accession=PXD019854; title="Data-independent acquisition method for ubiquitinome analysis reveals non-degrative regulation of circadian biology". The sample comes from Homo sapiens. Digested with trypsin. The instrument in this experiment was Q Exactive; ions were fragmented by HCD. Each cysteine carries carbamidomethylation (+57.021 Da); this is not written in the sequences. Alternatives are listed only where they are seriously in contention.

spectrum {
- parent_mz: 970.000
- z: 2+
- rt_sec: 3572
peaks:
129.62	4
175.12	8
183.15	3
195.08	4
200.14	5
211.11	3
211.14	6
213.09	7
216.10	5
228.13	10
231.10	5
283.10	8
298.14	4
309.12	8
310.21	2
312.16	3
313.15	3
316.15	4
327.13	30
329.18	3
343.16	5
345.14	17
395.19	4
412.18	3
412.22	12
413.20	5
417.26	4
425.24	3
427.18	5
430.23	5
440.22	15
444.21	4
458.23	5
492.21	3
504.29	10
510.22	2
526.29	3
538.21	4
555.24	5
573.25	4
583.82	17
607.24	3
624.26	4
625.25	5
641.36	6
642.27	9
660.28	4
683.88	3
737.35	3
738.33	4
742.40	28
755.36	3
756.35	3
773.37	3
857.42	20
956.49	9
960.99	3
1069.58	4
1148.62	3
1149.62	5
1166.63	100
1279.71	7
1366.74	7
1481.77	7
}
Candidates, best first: {"ETNLDSLPLVDTHSK[GG]R": "99%"}
Mods: a diglycine remnant of ubiquitin on K15 | Elemental formula: C81H135N25O30 | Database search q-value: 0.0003 | Protein match: Vimentin (VIM, P08670) | Stretches of unproven order: E1-T2, T12-H13
Interpreted peaks:
y1: 175.12
y2: 417.26
y3: 504.29
y5: 742.40
y6: 857.42
y7: 956.49
y8: 1069.58
y9: 1166.63
y9^2: 583.82
y10: 1279.71
y11: 1366.74
y11^2: 683.88
y12: 1481.77
b2: 231.10
b3: 345.14
b4: 458.23
b5: 573.25
b6: 660.28
b7: 773.37
y8-H2O^2: 526.29
y9-H2O: 1148.62
b2-H2O: 213.09
b3-H2O: 327.13
b4-H2O: 440.22
b5-H2O: 555.24
b6-H2O: 642.27
b7-H2O: 755.36
b7-NH3: 756.35
a4: 430.23
p-H2O^2: 960.99
internal-LP-CO: 183.15
internal-NL-CO: 200.14
internal-LP: 211.14
internal-TN: 216.10
internal-NL: 228.13
internal-LDS-H2O: 298.14
internal-PLV: 310.21
internal-LDS: 316.15
internal-TNL: 329.18
internal-NLD: 343.16
internal-DSLP: 413.20
internal-PLVD: 425.24
internal-TNLD: 444.21
y9-H2O M+1: 1149.62